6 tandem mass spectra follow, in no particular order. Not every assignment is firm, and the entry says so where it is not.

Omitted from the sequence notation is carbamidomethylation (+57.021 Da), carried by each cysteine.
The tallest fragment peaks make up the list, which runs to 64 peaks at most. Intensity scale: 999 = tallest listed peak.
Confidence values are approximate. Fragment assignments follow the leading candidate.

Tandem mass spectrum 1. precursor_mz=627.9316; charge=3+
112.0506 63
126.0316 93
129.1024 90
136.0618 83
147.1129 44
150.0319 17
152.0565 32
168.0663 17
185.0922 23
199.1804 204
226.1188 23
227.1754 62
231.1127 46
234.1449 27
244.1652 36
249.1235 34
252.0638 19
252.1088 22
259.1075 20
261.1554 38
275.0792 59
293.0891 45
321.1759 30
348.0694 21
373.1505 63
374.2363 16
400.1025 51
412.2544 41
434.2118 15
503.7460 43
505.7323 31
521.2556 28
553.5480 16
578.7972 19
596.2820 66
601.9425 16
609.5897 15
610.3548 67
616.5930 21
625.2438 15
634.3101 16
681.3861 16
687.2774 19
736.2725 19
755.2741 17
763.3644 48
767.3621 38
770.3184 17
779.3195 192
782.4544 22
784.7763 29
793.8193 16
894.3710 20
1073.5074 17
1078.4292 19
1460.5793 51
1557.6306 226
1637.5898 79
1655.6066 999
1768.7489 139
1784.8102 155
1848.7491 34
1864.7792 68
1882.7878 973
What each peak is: 147.1129 is y1, 234.1449 is y2, 321.1759 is y3, 521.2556 is y5, 894.3710 is y8, 736.2725 is y13(2+), 1655.6066 is y15, 227.1754 is b2, 129.1024 is y1-H2O, 1078.4292 is y10-H3PO4, 687.2774 is y13-H3PO4(2+), 1460.5793 is y14-H3PO4, 1557.6306 is y15-H3PO4, 1637.5898 is y15-H2O, 779.3195 is y15-H3PO4(2+), 199.1804 is a2, 185.0922 is int. PS
Likeliest peptide: LIPSTGHDS(+79.97)EEDEASSK (75%); or LIPST(+79.97)GHDSEEDEASSK (20%)
Protein: Rho GTPase-activating protein 26 (A0A913YFY7); Organism: Exaiptasia diaphana; Precursor neutral mass: 1880.773 Da

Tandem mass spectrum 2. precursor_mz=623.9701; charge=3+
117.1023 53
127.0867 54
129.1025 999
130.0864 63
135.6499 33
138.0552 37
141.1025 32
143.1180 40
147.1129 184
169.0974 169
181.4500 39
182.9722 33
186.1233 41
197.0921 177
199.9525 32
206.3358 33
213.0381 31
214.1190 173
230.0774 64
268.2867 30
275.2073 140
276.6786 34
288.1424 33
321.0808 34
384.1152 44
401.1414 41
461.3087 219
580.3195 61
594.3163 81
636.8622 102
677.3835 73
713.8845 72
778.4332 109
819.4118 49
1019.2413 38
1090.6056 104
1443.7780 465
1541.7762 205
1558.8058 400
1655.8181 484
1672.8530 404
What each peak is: 147.1129 is y1, 275.2073 is y2, 461.3087 is y4, 677.3835 is y6, 778.4332 is y7, 1090.6056 is y10, 214.1190 is b2, 129.1025 is y1-H2O, 130.0864 is y1-NH3, 580.3195 is y11-H3PO4(2+), 636.8622 is y12-H3PO4(2+), 1443.7780 is y14-H3PO4, 1558.8058 is y15-H3PO4, 1672.8530 is y16-H3PO4, 197.0921 is b2-NH3, 186.1233 is a2, 230.0774 is int. ND, 401.1414 is int. NDGN
Likeliest peptide: VNDGNIS(+79.97)PSKTTDSVKK (98%)
Chemical formula: C74H129N22O32P; Precursor mass error: +0.2 ppm; Intensity explained: 69%; Bonds covered: 7 of 16; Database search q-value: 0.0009; Protein: Uncharacterized protein (A0A913YJW1); Organism: Exaiptasia diaphana; Precursor neutral mass: 1868.888 Da; Residues whose order the peaks leave open: V1-N2, D3-S7, P8-K10, T12-D13, S14-V15

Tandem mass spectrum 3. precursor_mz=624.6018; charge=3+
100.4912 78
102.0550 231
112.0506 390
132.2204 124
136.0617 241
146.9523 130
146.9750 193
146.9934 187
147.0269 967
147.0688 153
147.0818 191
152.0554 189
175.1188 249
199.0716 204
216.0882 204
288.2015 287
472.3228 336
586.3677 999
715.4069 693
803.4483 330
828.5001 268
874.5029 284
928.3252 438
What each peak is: 175.1188 is y1, 288.2015 is y2, 472.3228 is y4, 586.3677 is y5, 715.4069 is y6, 828.5001 is y7, 199.0716 is b2-H3PO4, 102.0550 is a1
Likeliest peptide: ES(+79.97)EEEASSDLENALIR (35%); or ESEEEAS(+79.97)SDLENALIR (30%); or ESEEEASS(+79.97)DLENALIR (20%)
Protein: Rootletin-like coiled-coil domain-containing protein (A0A913X998); Organism: Exaiptasia diaphana; Precursor neutral mass: 1870.784 Da

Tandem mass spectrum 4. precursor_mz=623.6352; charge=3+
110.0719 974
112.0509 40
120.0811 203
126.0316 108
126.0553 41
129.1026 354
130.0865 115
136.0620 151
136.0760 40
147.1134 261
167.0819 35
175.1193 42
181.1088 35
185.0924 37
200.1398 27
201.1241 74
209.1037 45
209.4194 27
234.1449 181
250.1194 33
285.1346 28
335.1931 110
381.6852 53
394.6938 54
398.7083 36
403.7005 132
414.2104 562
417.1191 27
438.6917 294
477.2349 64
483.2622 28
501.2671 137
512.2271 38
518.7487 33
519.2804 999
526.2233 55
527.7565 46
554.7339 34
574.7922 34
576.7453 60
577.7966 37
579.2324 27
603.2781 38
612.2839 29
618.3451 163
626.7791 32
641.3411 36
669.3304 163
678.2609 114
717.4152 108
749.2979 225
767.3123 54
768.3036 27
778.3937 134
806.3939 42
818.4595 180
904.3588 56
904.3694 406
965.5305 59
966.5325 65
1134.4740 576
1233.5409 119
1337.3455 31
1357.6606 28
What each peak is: 147.1134 is y1, 234.1449 is y2, 335.1931 is y3, 519.2804 is y5, 618.3451 is y6, 717.4152 is y7, 818.4595 is y8, 965.5305 is y9, 483.2622 is y9(2+), 767.3123 is b7, 904.3694 is b8, 526.2233 is b9(2+), 576.7453 is b10(2+), 129.1026 is y1-H2O, 130.0865 is y1-NH3, 501.2671 is y5-H2O, 414.2104 is b4-H3PO4, 678.2609 is b6-H2O, 669.3304 is b7-H3PO4, 749.2979 is b7-H2O, 806.3939 is b8-H3PO4, 403.7005 is b8-H3PO4(2+), 477.2349 is b9-H3PO4(2+), 1134.4740 is b10-H2O, 527.7565 is b10-H3PO4(2+), 1233.5409 is b11-H2O, 167.0819 is int. PS-H2O, 181.1088 is int. AH-CO, 185.0924 is int. PS, 201.1241 is int. TV, 209.1037 is int. AH, 285.1346 is int. HF, 110.0719 is Imm-H, 120.0811 is Imm-F, 768.3036 is b7+i, 966.5325 is y9+i
Likeliest peptide: SRTS(+79.97)PSAHFTVVPSTSK (80%); or SRT(+79.97)SPSAHFTVVPSTSK (10%); or S(+79.97)RTSPSAHFTVVPSTSK (5%)
Protein: Histone-lysine N-methyltransferase PRDM6 (A0A913XGN8); Organism: Exaiptasia diaphana; Precursor neutral mass: 1867.884 Da

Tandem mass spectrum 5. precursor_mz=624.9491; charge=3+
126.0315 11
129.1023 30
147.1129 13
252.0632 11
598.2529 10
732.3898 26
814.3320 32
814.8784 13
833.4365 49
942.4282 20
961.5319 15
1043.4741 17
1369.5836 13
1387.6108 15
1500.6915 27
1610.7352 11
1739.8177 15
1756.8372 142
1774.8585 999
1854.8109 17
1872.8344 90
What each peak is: 147.1129 is y1, 732.3898 is y6, 833.4365 is y7, 961.5319 is y8, 129.1023 is y1-H2O, 598.2529 is b5-H3PO4, 814.3320 is b7-H3PO4, 942.4282 is b8-H3PO4, 1043.4741 is b9-H3PO4, 1387.6108 is b12-H3PO4, 1500.6915 is b13-H3PO4, 814.8784 is b14-H3PO4(2+), 1872.8344 is prec
Likeliest peptide: NS(+79.97)REESEKTSEQLQK (80%); or NSREES(+79.97)EKTSEQLQK (15%)
Protein: Phosphodiesterase (A0A913YAT3); Organism: Exaiptasia diaphana; Precursor neutral mass: 1871.825 Da

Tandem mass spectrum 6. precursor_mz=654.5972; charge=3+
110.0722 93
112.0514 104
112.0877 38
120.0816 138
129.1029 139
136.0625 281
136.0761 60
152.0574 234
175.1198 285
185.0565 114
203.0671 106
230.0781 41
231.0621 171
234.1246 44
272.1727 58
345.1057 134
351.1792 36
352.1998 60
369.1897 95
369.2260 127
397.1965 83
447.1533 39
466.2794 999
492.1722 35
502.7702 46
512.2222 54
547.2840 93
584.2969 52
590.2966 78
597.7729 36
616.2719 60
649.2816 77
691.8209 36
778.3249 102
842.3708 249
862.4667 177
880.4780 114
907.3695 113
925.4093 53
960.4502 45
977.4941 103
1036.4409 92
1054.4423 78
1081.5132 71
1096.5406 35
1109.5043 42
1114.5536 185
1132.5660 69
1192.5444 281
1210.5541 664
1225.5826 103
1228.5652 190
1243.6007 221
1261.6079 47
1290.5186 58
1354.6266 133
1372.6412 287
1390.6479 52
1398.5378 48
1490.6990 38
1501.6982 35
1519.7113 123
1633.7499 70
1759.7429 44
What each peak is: 175.1198 is y1, 272.1727 is y2, 369.2260 is y3, 466.2794 is y4, 960.4502 is y8, 231.0621 is b2, 345.1057 is b3, 492.1722 is b4, 352.1998 is y3-NH3, 862.4667 is y8-H3PO4, 977.4941 is y9-H3PO4, 1114.5536 is y10-H3PO4, 1243.6007 is y11-H3PO4, 1372.6412 is y12-H3PO4, 1519.7113 is y13-H3PO4, 1633.7499 is y14-H3PO4, 1398.5378 is b12-H3PO4, 203.0671 is a2, 230.0781 is int. DN, 110.0722 is Imm-H, 112.0877 is Imm-R-NH3, 120.0816 is Imm-F
Likeliest peptide: DDNFEEHDGRNS(+79.97)PPPR (99%)
Chemical formula: C77H113N26O33P; Precursor mass error: -0.2 ppm; Intensity explained: 44%; Bonds covered: 8 of 15; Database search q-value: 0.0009; Protein: Ribose-phosphate pyrophosphokinase N-terminal domain-containing protein (A0A913YIG1); Organism: Exaiptasia diaphana; Precursor neutral mass: 1960.770 Da; Residues whose order the peaks leave open: E5-D8, G9-S12

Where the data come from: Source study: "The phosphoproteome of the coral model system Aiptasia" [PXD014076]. The sample was prepared from Exaiptasia diaphana. Enzyme used for proteolysis: trypsin. Peaks come from MaxQuant's processed lists, in which most multiply charged fragments are given as 1+.